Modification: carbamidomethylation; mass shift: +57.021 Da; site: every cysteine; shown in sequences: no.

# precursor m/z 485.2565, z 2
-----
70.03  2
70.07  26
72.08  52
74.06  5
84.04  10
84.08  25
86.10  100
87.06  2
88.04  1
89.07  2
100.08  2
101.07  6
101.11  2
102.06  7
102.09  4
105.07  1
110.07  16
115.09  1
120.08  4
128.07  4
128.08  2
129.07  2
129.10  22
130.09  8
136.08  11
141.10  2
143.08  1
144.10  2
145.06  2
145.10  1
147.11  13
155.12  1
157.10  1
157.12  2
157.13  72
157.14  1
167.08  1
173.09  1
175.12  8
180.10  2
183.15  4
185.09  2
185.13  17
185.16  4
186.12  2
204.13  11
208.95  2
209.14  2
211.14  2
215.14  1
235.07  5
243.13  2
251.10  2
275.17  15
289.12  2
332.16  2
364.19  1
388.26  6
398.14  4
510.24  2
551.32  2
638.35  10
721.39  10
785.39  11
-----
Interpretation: AIM[Oxidation]SYIAGK
Confidence in the match: confident
Alternative assignments: -
Precursor mass error: -1.7 ppm | Bonds covered: 7 of 8 | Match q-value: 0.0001 | Neutral mass: 968.498 Da | Stretches of unproven order: A1-I2
Assignments: immonium K-NH3 84.08 | immonium L/I 86.10 | AG-CO internal 101.07 | immonium K 101.11 | AG internal 129.07 | y1-H2O 129.10 | y1-NH3 130.09 | immonium Y 136.08 | y1 147.11 | a2 157.13 | b2 185.13 | y2-H2O 186.12 | y2 204.13 | M[Oxidation]S internal 235.07 | SY internal 251.10 | y3 275.17 | b3 332.16 | SYI internal 364.19 | y4 388.26 | M[Oxidation]SY internal 398.14 | y5 551.32 | y6 638.35 | y7-CH4SO 721.39 | y7 785.39

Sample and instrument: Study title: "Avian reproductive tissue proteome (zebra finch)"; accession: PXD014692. The origin of the sample is Taeniopygia guttata. Experimental condition: run type: fraction series; extract: RIPA buffer protein extract, SDS-PAGE in-gel tryptic digest. Digestion enzyme: trypsin. Run on Q Exactive, fragmented with HCD.